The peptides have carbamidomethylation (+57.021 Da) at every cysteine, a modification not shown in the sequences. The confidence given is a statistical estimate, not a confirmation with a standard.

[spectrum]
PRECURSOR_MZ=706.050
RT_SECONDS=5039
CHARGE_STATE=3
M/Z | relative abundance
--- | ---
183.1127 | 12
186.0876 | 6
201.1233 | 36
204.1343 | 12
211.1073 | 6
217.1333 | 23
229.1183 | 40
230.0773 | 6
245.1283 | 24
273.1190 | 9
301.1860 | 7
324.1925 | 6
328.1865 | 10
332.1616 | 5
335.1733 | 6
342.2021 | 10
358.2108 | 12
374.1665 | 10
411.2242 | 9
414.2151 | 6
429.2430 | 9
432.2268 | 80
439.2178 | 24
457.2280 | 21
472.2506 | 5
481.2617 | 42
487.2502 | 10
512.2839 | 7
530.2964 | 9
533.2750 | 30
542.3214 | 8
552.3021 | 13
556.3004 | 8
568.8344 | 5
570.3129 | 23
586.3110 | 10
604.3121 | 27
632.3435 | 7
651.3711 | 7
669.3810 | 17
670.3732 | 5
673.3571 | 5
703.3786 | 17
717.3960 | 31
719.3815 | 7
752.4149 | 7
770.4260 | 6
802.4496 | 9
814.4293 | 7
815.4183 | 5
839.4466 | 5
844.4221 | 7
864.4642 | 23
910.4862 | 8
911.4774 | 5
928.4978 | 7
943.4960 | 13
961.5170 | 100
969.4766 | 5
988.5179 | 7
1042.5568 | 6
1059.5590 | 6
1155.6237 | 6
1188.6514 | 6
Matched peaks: 186.09: AN internal, 201.12: a(2), 204.13: y(2), 211.11: b(2)-H2O, 217.13: PF-CO internal, 229.12: b(2), 245.13: PF internal, 273.12: SAN internal, 324.19: b(3)-H2O, 328.19: VID internal, 335.17: y(3), 342.20: b(3), 358.21: LPF internal, 374.17: TSAN internal, 414.22: y(4)-H2O, 432.23: y(4), 439.22: b(4)-H2O, 457.23: b(4), 481.26: y(9) 2+, 530.30: PFLAT internal, 533.28: y(5), 542.32: a(5), 552.30: b(5)-H2O, 570.31: b(5), 604.31: y(6), 651.37: b(6)-H2O, 669.38: b(6), 717.40: y(7), 752.41: b(7)-H2O, 770.43: b(7), 839.45: b(8)-H2O, 864.46: y(8), 910.49: b(9)-H2O, 928.50: b(9), 961.52: y(9), 1155.62: b(11), 1188.65: y(11)
Best match: EVIDLVTSANLPFLATPMGK
How sure: 0.99
Explained intensity: 78%
Bond coverage: 15 of 19
Protein: 2-hydroxyacyl-CoA lyase (PSYICH_LOCUS10580, A0A9P0D4C9)
Protein positions: 222-241
Protein's organism: Psylliodes chrysocephalus
Measured neutral mass: 2115.128 Da

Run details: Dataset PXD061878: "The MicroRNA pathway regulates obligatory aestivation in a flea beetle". The origin of the sample is Psylliodes chrysocephalus. Sample conditions: material: whole body, adult females (pool of 4). The digestion used trypsin. Data were collected with HCD fragmentation on Q Exactive.